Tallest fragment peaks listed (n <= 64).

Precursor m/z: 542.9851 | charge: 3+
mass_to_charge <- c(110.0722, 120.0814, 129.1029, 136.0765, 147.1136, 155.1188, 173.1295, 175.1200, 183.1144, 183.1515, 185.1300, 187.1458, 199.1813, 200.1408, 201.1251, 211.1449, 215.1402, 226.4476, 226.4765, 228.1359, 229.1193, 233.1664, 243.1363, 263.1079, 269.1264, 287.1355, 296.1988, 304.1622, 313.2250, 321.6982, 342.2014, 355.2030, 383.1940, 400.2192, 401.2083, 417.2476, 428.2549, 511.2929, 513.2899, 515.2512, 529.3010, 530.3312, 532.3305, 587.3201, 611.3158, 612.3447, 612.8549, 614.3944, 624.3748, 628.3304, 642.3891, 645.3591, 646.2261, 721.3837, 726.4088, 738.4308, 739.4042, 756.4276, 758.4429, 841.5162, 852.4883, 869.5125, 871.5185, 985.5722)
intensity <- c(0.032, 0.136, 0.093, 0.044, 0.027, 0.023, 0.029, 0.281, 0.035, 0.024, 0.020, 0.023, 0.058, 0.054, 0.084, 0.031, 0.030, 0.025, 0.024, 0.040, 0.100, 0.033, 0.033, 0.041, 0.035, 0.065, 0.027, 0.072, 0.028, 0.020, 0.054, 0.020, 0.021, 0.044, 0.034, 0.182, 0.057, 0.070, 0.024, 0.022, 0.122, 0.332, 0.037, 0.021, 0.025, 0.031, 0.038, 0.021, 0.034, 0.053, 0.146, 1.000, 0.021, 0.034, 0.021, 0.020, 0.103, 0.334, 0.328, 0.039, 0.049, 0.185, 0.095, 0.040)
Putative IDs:
- KLADTLNLIDIIER (98%)
Modified residues: none; Monoisotopic mass: 1625.9352 Da; Precursor error: -1.1 ppm; Share of listed intensity explained: 78%; Bonds covered: 11 of 13; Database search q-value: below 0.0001; Measured neutral mass: 1625.933 Da; Order taken from the database: K1-A3
Explained peaks: y5+ 645.3591 | b7+ 756.4276 | y4+ 530.3312 | y6+ 758.4429 | y1+ 175.1200 | b8+ 869.5125 | y3+ 417.2476 | b6+ 642.3891 | b5+ 529.3010 | b7-NH3+ 739.4042 | internal ID 229.1193 | internal ID-CO 201.1251 | y2+ 304.1622 | b5-H2O+ 511.2929 | y2-NH3+ 287.1355 | b4+ 428.2549 | internal LID 342.2014 | internal LN-CO 200.1408 | y5-NH3+ 628.3304 | b8-NH3+ 852.4883 | y3-NH3+ 400.2192 | internal LN 228.1359 | y8+ 985.5722 | a8+ 841.5162 | b6-H2O+ 624.3748 | internal IE 243.1363 | internal TL 215.1402 | b3+ 313.2250 | b3-NH3+ 296.1988 | internal TL-CO 187.1458 | a6+ 614.3944 | internal LA 185.1300 | b6++ 321.6982

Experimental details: Digestion protease: trypsin. The technique used to fragment the peptides was HCD.